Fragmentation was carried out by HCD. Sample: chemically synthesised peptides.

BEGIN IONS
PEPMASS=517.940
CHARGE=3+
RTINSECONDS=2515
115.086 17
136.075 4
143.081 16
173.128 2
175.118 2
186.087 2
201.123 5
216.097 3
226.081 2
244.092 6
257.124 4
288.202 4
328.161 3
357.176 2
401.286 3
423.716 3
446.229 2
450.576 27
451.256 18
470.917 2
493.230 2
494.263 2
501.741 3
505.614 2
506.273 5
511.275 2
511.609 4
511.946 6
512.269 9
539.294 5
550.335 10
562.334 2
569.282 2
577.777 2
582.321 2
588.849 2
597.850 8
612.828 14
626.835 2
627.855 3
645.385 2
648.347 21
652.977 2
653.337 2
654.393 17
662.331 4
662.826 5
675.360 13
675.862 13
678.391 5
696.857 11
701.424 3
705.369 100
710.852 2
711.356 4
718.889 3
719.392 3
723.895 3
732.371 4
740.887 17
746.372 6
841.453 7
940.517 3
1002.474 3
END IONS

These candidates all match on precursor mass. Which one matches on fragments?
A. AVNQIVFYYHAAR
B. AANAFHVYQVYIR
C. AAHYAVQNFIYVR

AANAFHVYQVYIR, choice B.

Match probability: 99%
Fragment matches:
* 175.12 = y1
* 288.20 = y2
* 550.34 = y4
* 678.39 = y5
* 841.45 = y6
* 940.52 = y7
* 539.29 = y8^2+
* 612.83 = y9^2+
* 648.35 = y10^2+
* 705.37 = y11^2+
* 740.89 = y12^2+
* 494.26 = y12^3+
* 143.08 = b2
* 257.12 = b3
* 328.16 = b4
* 711.36 = b7
* 1002.47 = b9
* 501.74 = b9^2+
* 696.86 = y11-17^2+
* 732.37 = y12-17^2+
* 493.23 = b9-17^2+
* 115.09 = a2
* 186.09 = internal-AN
* 136.08 = imm(Y)